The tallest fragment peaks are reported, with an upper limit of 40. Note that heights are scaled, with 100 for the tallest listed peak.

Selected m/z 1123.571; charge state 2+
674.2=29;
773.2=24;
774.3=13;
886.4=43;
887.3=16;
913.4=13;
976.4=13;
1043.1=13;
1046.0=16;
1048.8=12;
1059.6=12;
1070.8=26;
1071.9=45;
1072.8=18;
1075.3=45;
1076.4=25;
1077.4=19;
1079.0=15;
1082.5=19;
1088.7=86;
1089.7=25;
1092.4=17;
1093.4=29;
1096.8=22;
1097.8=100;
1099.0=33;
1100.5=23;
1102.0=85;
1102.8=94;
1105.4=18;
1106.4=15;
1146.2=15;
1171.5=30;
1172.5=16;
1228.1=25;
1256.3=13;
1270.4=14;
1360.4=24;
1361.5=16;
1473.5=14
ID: [Carbamidomethyl]-IVNDDFSQVADVLVEDGVVR
Confidence in the match: unlikely, 35%
Neutral mass: 2245.127 Da
Assignments: 674.2 is y6, 773.2 is y7 +V, 886.4 is y8 +L, 1100.5 is y10 +DV, 1171.5 is y11 +A, 1270.4 is y12 +V, 976.4 is b8, 1075.3 is b9 +V, 1360.4 is b12 +ADV, 1473.5 is b13 +L, 774.3 is y7 iso1, 887.3 is y8 iso1, 1076.4 is b9 iso1, 1172.5 is y11 iso1, 1361.5 is b12 iso1

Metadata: Recorded for this sample: material: liver. enzyme=trypsin. Fragmentation | CID. Fragments were measured at unit resolution, so match them within 0.5 m/z.